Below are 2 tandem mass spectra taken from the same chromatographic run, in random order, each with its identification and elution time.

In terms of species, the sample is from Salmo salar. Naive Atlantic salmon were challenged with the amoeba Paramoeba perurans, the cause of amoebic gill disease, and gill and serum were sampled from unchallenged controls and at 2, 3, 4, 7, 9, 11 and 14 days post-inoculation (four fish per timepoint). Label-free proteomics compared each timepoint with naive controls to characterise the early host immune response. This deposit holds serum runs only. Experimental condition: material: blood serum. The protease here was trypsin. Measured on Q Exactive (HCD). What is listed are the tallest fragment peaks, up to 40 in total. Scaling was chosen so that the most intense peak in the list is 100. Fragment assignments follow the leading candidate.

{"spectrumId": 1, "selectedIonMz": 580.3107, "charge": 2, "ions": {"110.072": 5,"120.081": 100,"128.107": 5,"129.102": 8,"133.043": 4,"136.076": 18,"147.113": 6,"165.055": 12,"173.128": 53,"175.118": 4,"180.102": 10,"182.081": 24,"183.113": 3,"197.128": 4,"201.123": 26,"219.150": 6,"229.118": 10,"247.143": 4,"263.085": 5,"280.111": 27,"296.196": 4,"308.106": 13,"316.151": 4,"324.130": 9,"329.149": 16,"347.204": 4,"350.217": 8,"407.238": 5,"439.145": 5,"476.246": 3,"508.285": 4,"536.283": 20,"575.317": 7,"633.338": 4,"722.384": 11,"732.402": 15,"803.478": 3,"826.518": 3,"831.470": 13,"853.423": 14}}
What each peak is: 182.081 = y1 +Y, 329.149 = y2 +F, 350.217 = b3 +VLH, 407.238 = b4 +G, 536.283 = b5 +E, 633.338 = b6 +P, 732.402 = b7 +V, 831.470 = b8 +V, 508.285 = a5, 803.478 = a8, 197.128 = internal PV, 219.150 = internal VF-28, 247.143 = internal VF, 296.196 = internal PVV, 324.130 = internal HGE, 110.072 = Imm-H, 120.081 = Imm-F, 136.076 = Imm-Y
Proposed peptide: VLHGEPVVFY
Chance of being right: 0.99
Eluted at 35.4 min

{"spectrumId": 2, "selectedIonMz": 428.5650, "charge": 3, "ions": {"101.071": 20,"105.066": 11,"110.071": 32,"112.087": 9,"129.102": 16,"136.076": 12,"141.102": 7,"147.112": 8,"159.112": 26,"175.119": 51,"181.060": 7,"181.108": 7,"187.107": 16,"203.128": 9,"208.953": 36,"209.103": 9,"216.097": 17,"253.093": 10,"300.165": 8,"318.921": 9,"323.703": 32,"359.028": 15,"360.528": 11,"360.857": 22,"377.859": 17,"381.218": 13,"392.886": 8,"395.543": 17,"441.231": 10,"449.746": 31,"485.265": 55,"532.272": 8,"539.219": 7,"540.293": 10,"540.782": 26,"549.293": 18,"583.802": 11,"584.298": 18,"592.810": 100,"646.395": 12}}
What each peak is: 175.119 = y1 +R, 646.395 = y5, 323.703 = y5^2, 381.218 = y6^2 +D, 449.746 = y7^2 +H, 485.265 = y8^2 +A, 549.293 = y9^2 +Q, 592.810 = y10^2 +S, 395.543 = y10^3, 187.107 = b2 +VS, 441.231 = y7-17^2, 540.293 = y9-18^2, 540.782 = y9-17^2, 583.802 = y10-18^2, 584.298 = y10-17^2, 159.112 = a2, 181.108 = internal AH-28, 209.103 = internal AH, 216.097 = internal SQ, 253.093 = internal HD, 101.071 = Imm-Q, 110.071 = Imm-H, 112.087 = Imm-R-17
Proposed peptide: VSQAHDTTIRR
Chance of being right: 0.99
Eluted at 7.9 min